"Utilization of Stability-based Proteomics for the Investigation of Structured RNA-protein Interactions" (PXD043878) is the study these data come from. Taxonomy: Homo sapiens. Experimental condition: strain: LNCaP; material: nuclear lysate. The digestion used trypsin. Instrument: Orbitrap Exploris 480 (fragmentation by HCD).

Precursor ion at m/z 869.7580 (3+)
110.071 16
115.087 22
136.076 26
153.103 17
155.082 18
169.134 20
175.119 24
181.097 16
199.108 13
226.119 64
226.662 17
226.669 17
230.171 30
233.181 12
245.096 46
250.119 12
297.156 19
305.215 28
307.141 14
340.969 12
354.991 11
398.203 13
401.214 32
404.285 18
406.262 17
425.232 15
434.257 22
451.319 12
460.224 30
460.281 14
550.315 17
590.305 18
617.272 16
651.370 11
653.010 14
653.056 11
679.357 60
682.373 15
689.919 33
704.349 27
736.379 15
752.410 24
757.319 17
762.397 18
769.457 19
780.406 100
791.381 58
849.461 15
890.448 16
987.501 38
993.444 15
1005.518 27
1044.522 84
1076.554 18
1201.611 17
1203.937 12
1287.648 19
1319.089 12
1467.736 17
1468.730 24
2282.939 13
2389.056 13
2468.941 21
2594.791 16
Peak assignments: 175.12 is y1, 297.16 is internal PQA, 305.22 is whole tag, 398.20 is internal TPQA, 406.26 is b1, 550.32 is b3, 590.31 is y6, 679.36 is b4, 704.35 is y8, 752.41 is a5, 762.40 is b5-H2O, 780.41 is b5, 791.38 is y9, 890.45 is y10, 987.50 is y11, 1005.52 is b7, 1044.52 is y12, 1076.55 is b8, 1287.65 is y15, 1467.74 is y17-CH4SO, 1468.73 is y17-CH4SO iso1
Putative IDs:
#1 (tmtpro)-TGSETPQAPM(ox)SGVGPVSGGPGGFGR, probability 0.99
Mass error: -7.6 ppm; Bonds covered: 14 of 24; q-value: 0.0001